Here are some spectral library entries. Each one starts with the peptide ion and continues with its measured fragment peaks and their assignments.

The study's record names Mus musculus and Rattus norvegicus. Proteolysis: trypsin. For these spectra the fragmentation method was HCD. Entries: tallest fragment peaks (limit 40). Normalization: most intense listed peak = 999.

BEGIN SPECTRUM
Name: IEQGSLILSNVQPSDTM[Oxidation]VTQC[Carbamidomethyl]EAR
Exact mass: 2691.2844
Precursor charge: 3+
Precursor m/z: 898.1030
#, Mass, I(rel), ion
1, 101.071, 272, Imm-Q
2, 126.055, 166, 
3, 129.102, 162, 
4, 136.075, 235, 
5, 138.055, 245, 
6, 169.097, 257, 
7, 175.119, 391, y1
8, 204.086, 248, 
9, 215.139, 188, a2
10, 243.134, 327, b2
11, 246.156, 229, y2
12, 301.150, 170, int SNV
13, 302.361, 153, 
14, 302.403, 232, 
15, 414.235, 187, int LSNV
16, 447.255, 211, 
17, 482.264, 148, 
18, 535.228, 295, y4
19, 572.349, 184, 
20, 610.317, 213, b6-18
21, 628.328, 277, b6
22, 663.287, 201, y5
23, 673.796, 157, y12-64^2
24, 705.803, 823, y12^2
25, 723.402, 147, b7-18
26, 733.275, 145, 
27, 738.372, 145, 
28, 741.416, 371, b7
29, 764.333, 661, y6
30, 802.393, 205, 
31, 863.403, 417, y7
32, 883.436, 156, 
33, 886.913, 155, 
34, 906.471, 194, 
35, 1111.496, 181, y9
36, 1154.624, 149, 
37, 1177.460, 671, 
38, 1276.536, 265, 
39, 1346.592, 515, y12-64
40, 1410.605, 999, y12
END SPECTRUM
Reliability: 99%

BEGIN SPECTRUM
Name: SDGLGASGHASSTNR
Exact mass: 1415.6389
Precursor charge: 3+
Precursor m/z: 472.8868
#, Mass, I(rel), ion
1, 110.071, 975, Imm-H
2, 115.050, 159, 
3, 129.102, 999, 
4, 130.086, 236, 
5, 143.117, 274, 
6, 147.112, 288, 
7, 157.060, 470, 
8, 175.071, 328, a2
9, 175.119, 209, y1
10, 203.066, 507, b2
11, 212.006, 296, 
12, 260.087, 393, b3
13, 273.133, 191, 
14, 301.129, 214, 
15, 302.368, 189, 
16, 302.404, 147, 
17, 327.166, 317, 
18, 331.197, 225, 
19, 382.180, 134, 
20, 386.685, 288, y7^2
21, 410.176, 160, 
22, 458.714, 330, y9^2
23, 464.261, 164, 
24, 494.232, 243, y10^2
25, 501.301, 308, 
26, 513.740, 200, y11-18^2
27, 522.743, 970, y11^2
28, 564.271, 462, y5
29, 579.281, 138, y12^2
30, 597.275, 156, 
31, 607.796, 298, y13^2
32, 615.287, 267, 
33, 635.310, 692, y6
34, 645.348, 217, 
35, 717.377, 163, 
36, 808.410, 197, 
37, 816.434, 128, 
38, 829.389, 210, y8
39, 916.418, 222, y9
40, 1044.479, 175, y11
END SPECTRUM
Reliability: 99%